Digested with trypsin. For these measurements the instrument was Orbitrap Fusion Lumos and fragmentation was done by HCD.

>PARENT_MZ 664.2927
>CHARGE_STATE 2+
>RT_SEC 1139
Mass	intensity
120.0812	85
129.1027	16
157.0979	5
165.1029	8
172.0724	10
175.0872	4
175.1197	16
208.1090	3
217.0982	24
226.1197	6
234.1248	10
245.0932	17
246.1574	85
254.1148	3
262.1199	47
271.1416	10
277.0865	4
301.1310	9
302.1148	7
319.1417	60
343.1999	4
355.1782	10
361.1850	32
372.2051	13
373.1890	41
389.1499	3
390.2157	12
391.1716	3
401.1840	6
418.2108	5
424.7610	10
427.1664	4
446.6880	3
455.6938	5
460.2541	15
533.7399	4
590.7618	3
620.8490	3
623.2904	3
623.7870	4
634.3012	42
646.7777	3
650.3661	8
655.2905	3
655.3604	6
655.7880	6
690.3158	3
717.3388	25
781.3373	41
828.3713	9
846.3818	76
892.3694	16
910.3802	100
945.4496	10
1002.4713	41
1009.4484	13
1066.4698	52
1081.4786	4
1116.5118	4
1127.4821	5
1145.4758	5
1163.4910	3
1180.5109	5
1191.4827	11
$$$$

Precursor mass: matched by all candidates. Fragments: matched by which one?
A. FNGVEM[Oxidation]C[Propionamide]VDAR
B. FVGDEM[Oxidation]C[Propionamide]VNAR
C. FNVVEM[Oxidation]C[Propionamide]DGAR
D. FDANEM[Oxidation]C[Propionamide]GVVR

Answer A: FNGVEM[Oxidation]C[Propionamide]VDAR. Matched b and y ions by option: 17 for A, 4 for B, 11 for C and 3 for D.

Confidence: fairly high, 90%
Matched peaks:
120.0812,imm(F)
129.1027,GV-28 internal
157.0979,GV internal
172.0724,NG internal
175.1197,y1
234.1248,a2
245.0932,b2-17
246.1574,y2
262.1199,b2
271.1416,NGV internal
277.0865,EM[Oxidation] internal
301.1310,b3-18
302.1148,b3-17
319.1417,b3
361.1850,y3
389.1499,C[Propionamide]VD internal
390.2157,a4
391.1716,y6^2
401.1840,b4-17
418.2108,b4
446.6880,y7-18^2
455.6938,y7^2
460.2541,y4
533.7399,y9^2
590.7618,y10^2
634.3012,y5
655.2905,p-18^2
655.7880,p-17^2
717.3388,y6-64
781.3373,y6
846.3818,y7-64
892.3694,y7-18
910.3802,y7
945.4496,y8-64
1002.4713,y9-64
1009.4484,y8
1066.4698,y9
1116.5118,y10-64
1163.4910,y10-17
1180.5109,y10